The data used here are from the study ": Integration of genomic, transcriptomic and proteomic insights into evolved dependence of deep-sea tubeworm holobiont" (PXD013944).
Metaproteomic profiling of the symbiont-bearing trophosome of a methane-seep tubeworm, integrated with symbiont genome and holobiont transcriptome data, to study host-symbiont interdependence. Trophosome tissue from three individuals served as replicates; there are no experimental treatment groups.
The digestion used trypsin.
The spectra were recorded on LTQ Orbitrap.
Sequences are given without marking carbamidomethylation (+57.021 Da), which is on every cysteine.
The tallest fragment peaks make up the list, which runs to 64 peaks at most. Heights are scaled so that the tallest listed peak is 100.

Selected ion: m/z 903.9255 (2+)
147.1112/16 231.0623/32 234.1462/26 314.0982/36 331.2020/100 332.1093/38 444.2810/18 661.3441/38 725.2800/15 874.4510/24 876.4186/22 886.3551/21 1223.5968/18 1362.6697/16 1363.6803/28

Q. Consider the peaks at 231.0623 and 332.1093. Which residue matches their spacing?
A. gap=101.0470; residue=threonine (T); residue mass=101.0477

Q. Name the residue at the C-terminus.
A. Lysine, i.e. K.

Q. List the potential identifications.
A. DDTLGGTCLNVGCIPSK - 99%

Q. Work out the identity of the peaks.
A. 147.1112 (y1), 231.0623 (b2), 234.1462 (y2), 314.0982 (b3-18), 331.2020 (y3), 332.1093 (b3), 444.2810 (y4), 661.3441 (y6), 874.4510 (y8), 1362.6697 (y13)

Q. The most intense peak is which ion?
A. m/z 331.2020 is due to y3, that is, the last 3 residues (PSK), charge 1+.

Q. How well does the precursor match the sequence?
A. Expected m/z 903.9217; deviation +4.2 ppm.

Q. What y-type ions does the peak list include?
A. y1, y2, y3, y4, y6, y8 and y13.

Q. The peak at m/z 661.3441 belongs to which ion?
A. At m/z 661.3441: y6, corresponding to the last 6 residues (GCIPSK), charge 1+.